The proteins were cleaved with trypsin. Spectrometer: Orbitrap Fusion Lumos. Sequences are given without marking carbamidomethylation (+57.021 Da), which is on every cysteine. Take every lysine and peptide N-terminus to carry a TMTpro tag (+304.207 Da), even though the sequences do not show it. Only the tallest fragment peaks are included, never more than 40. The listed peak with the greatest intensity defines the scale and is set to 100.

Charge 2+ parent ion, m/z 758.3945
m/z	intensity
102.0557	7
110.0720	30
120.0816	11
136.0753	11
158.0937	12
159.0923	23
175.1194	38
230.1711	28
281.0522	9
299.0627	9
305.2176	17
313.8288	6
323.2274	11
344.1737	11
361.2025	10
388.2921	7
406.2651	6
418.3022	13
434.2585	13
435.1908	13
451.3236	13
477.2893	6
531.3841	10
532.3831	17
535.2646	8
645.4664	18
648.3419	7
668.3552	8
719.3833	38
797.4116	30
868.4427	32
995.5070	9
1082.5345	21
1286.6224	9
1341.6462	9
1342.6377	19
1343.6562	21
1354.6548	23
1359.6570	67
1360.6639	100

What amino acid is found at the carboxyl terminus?
It is arginine (R).

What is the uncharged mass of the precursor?
The value is 1514.774 Da, the product of (m/z − 1.00728) and 2.

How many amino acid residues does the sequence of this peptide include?
A total of 10 residues.

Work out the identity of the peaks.
175.1194 (y1), 361.2025 (y2), 535.2646 (y4), 648.3419 (y5), 719.3833 (y6), 995.5070 (y8), 1082.5345 (y9), 434.2585 (b1), 668.3552 (b3), 797.4116 (b4), 868.4427 (b5), 1341.6462 (b9), 158.0937 (y1-NH3), 344.1737 (y2-NH3), 406.2651 (a1), 435.1908 (int SFEA), 102.0557 (Imm-E), 120.0816 (Imm-F), 159.0923 (Imm-W), 305.2176 (intact tag)

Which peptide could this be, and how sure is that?
ESFEAISSWR, probability 0.99

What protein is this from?
Ras-related protein Rab-23 (Rab23, P35288), residues 95 to 104.